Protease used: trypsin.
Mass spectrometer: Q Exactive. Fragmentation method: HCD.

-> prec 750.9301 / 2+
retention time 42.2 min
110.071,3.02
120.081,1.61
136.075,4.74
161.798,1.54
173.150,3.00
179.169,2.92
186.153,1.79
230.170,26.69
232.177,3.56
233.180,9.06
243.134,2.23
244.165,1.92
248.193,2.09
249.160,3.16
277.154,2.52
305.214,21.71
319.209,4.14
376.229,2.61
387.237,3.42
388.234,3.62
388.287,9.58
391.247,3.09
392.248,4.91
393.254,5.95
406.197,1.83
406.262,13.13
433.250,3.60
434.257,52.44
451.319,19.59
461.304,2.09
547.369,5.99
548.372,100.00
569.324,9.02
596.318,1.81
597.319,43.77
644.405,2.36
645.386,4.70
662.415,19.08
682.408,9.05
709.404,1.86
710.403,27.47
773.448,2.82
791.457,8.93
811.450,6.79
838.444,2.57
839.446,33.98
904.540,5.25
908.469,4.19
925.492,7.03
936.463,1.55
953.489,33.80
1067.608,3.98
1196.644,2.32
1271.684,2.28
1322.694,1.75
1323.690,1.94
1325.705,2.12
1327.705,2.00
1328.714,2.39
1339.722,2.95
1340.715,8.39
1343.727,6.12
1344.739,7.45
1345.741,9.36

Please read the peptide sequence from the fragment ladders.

The neutral mass is 1499.846 Da for the 2+ precursor at m/z 750.9301.

y ions: C-terminus first, starting mass water plus a proton (19.018):
y1 451.319: +432.301 = K(+304.21)
y2 548.372: +97.053 = P
y3 662.415: +114.043 = N
y4 791.457: +129.042 = E
y5 904.540: +113.083 = L/I
y6 1067.608: +163.068 = Y
How far from the last y ion to MH+? 433.24 = E with the terminal +304.21

b series, N-terminal end first, starting from the mass of a proton (1.007):
b1 434.257: +433.250 = E with the terminal +304.21
b2 597.319: +163.062 = Y
b3 710.403: +113.084 = L/I
b4 839.446: +129.043 = E
b5 953.489: +114.043 = N
From the last b ion to the whole peptide (MH+ - H2O): 529.35 = a gap that may be K(+304.21) + P (this step gives no order)

The spectrum is assigned to (+304.21)-EYLENPK(+304.21), calculated mass 1499.848 Da. Note that the steps do not separate L from I.

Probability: 99%
Fragment matches: 136.08 (immonium Y), 243.13 (internal LE), 249.16 (internal YL-CO), 277.15 (internal YL), 305.21 (intact tag), 406.20 (internal YLE), 406.26 (a1), 434.26 (b1), 451.32 (y1), 548.37 (y2), 569.32 (a2), 597.32 (b2), 644.41 (y3-H2O), 645.39 (y3-NH3), 662.42 (y3), 682.41 (a3), 710.40 (b3), 773.45 (y4-H2O), 791.46 (y4), 811.45 (a4), 839.45 (b4), 904.54 (y5), 925.49 (a5), 936.46 (b5-NH3), 953.49 (b5), 1067.61 (y6)